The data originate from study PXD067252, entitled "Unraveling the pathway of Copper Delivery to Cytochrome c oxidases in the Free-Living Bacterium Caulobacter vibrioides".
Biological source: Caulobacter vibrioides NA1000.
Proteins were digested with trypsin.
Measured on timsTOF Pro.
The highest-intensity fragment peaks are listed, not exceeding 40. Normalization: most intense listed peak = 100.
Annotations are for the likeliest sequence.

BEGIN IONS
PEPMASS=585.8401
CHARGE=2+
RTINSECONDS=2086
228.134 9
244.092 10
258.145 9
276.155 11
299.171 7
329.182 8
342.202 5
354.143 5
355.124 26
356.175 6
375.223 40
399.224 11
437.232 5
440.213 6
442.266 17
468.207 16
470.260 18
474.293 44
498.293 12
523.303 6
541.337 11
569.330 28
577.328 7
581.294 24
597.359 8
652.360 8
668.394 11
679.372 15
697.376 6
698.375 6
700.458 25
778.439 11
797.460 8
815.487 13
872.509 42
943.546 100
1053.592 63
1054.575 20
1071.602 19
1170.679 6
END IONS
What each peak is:
y2	276.155
y3	375.223
y4	474.293
y6	700.458
y7	815.487
y8	872.509
y9	943.546
y10	1071.602
b2	228.134
b3	299.171
y2-H2O	258.145
y10-H2O	1053.592
y10-NH3	1054.575
b7-H2O	679.372
b8-H2O	778.439
p-NH3²⁺	577.328
internal-AGD	244.092
internal-DLL	342.202
internal-GDLL	399.224
Call: VQAGDLLVVEK - confident, 99%
Calculated monoisotopic mass: 1169.6656 Da; Mass error: +0.0 ppm; Intensity explained: 66%; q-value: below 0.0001; Protein: Large ribosomal subunit protein bL21 (rplU, Q9ABB2); Stretches of unproven order: E10-K11